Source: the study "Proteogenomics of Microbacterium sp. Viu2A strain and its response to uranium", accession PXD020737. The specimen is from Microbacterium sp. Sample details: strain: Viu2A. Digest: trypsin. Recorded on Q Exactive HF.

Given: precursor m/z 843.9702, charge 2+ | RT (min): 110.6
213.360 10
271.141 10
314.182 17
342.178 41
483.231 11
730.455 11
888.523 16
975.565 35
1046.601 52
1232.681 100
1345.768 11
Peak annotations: 1232.681 -> y11, 1046.601 -> y10, 342.178 -> b5, 975.565 -> y9, 314.182 -> a5, 1345.768 -> y12, 271.141 -> b4
Rank 1: AGAAAIWASGTPVFVLR
ID confidence: 0.90
Could also be: none found
PTMs: none | Chemical formula: C79H123N21O20 | Precursor error: +0.3 ppm | Intensity explained: 85% | Cleavages seen: 5 of 16 | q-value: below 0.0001